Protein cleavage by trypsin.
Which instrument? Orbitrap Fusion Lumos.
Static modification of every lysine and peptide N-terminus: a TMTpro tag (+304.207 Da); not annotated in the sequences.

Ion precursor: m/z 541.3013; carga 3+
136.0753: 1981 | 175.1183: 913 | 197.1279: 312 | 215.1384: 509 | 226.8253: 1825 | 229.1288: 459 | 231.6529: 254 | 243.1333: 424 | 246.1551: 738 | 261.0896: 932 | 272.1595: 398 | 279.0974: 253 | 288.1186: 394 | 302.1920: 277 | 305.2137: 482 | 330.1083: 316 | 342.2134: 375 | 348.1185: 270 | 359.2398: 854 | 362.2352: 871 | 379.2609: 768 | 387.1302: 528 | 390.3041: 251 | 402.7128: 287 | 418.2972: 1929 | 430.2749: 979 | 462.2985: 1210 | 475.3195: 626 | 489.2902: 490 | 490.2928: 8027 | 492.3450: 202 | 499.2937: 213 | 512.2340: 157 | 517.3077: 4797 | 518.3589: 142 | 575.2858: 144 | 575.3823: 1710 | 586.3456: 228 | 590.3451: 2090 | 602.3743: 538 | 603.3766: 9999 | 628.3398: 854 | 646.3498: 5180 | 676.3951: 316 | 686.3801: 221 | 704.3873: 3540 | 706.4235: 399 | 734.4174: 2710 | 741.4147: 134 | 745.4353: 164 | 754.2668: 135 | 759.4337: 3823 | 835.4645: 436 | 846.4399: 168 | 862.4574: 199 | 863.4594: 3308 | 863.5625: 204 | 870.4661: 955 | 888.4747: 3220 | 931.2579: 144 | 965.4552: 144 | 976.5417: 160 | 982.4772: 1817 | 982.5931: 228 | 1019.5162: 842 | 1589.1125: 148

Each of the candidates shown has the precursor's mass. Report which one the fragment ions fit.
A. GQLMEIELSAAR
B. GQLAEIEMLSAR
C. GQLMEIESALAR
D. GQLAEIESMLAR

Option: C; peptide: GQLMEIESALAR.

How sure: 99%
Fragment assignments:
b3	603.3766
b2	490.2928
y6	646.3498
y5	517.3077
y7	759.4337
b5	863.4594
y8	888.4747
b4	734.4174
a3	575.3823
a2	462.2985
y4	430.2749
y8-18	870.4661
internal ME	261.0896
y1	175.1183
b1	362.2352
y3	359.2398
y6-18	628.3398
y9	1019.5162
y2	246.1551
internal EI-28	215.1384
intact tag	305.2137
y2-17	229.1288
a5	835.4645
internal EI	243.1333
a4	706.4235
internal SAL	272.1595
internal ESA	288.1186
y3-17	342.2134
b3-17	586.3456
y5-18	499.2937
b5-17	846.4399
b6	976.5417